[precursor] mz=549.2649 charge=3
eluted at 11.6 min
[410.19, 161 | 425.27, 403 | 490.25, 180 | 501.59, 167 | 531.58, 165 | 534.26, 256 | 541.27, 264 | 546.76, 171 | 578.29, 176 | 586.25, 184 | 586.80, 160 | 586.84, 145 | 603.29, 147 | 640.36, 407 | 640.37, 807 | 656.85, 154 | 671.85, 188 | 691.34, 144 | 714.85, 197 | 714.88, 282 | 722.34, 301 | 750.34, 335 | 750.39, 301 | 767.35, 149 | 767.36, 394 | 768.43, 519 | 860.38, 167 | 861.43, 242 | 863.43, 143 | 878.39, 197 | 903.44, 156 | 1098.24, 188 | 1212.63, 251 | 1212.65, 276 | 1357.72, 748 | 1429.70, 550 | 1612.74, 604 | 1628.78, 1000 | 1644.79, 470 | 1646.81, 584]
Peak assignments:
y(3) +HLR: 425.27
y(5) +SQ: 640.36
y(9)++: 586.80
y(11)++ +QK: 714.88
b(6): 878.39
b(6)-H2O: 860.38
Putative peptide: [+57.0215]-C[+57.0215]QKEFQQSQHLR
Confidence: less likely
Other candidates: C[+57.0215]QK[+57.0215]EFQQSQHLR (less likely)
The fragments leave the site open.
Neutral mass: 1644.773 Da

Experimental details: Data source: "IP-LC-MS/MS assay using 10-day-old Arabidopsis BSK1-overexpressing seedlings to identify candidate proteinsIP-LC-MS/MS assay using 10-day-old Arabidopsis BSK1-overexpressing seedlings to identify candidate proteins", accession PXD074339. Organism of origin: Arabidopsis thaliana. Conditions of this sample: material: seedlings; time: 10 days; extract: anti-GFP immunoprecipitation. Protein cleavage by trypsin. Recorded with CID fragmentation (instrument: timsTOF Pro).